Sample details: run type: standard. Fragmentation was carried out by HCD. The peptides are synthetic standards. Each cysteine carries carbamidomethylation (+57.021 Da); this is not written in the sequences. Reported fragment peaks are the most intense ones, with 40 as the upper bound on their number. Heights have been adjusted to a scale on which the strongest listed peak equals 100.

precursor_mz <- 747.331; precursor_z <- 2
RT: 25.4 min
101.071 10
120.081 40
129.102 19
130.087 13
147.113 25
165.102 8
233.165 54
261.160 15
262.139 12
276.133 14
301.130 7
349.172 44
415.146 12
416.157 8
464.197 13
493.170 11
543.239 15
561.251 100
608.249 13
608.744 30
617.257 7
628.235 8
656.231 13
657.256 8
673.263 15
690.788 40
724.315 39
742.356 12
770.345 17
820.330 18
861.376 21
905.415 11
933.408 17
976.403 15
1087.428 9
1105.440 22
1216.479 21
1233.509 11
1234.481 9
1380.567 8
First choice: IFQEDHYPDSDK
Probability correct: 0.99
Mods: none
Elemental formula: C66H92N16O24
Theoretical neutral mass: 1492.6470 Da
Bonds covered: 11 of 11
Precursor neutral mass: 1492.647 Da
Annotation: immonium Q 101.071; immonium F 120.081; y1-H2O 129.102; y1-NH3 130.087; y1 147.113; a2 233.165; b2 261.160; y2 262.139; internal FQ 276.133; internal HY 301.130; y3 349.172; internal PDSD 415.146; internal DHY 416.157; y4 464.197; y5-H2O 543.239; y5 561.251; b10-NH3(2+) 608.249; y10-NH3(2+) 608.744; y10(2+) 617.257; y11(2+) 690.788; y6 724.315; a6 742.356; b6 770.345; y7 861.376; a7 905.415; b7 933.408; y8 976.403; y9-H2O 1087.428; y9 1105.440; y10-NH3 1216.479; y10 1233.509; y11 1380.567